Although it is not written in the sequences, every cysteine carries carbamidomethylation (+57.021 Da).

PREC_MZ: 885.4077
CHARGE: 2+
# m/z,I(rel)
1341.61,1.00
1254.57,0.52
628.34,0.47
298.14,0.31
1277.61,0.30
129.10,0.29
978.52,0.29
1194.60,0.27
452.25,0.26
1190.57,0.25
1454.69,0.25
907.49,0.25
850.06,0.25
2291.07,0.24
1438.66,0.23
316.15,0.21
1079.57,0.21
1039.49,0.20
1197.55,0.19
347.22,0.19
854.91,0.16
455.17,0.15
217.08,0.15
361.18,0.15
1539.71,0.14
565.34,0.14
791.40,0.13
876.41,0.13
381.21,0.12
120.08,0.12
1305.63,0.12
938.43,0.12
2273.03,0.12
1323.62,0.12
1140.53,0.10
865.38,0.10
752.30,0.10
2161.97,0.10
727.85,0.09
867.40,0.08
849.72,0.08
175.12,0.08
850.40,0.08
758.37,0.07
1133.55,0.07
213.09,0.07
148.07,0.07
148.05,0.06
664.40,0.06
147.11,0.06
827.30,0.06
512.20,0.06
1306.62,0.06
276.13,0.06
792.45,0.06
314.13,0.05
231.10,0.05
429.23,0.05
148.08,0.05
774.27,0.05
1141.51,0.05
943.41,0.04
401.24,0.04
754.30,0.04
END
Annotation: y1 147.11, y3 381.21, y4 452.25, y5 565.34, y6 664.40, y7 792.45, y8 907.49, y9 978.52, y10 1079.57, y11 1194.60, y12 1323.62, y13 1438.66, y14 1539.71, b2 231.10, y1-H2O 129.10, y12-H2O 1305.63, y12-NH3 1306.62, b2-H2O 213.09, b3-H2O 314.13, b7-H2O 774.27, p-H2O++ 876.41, immonium F 120.08
Possible peptides: {"ETTDT[Formyl]DTADQVIASFK": "90%"}
Elemental formula: C74H116N18O32; Precursor error: +0.3 ppm; Explained intensity: 31%; Bond coverage: 13 of 15; Protein: Alpha-actinin-4 (Actn4, P57780); Location: 839-854; Taxon: Mus musculus; Order not fixed by the main ion series: E1-T2, S14-F15

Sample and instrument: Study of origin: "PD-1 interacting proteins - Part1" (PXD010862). Source organism: Mus musculus. Sample conditions: material: CD4+ effector T cells; extract: Strep-Tactin affinity purification of PD-1 complexes. The peptides result from digestion with trypsin. The data come from Orbitrap Fusion Lumos. The peak lists were processed by MaxQuant, which moves fragments of known charge to their 1+ m/z.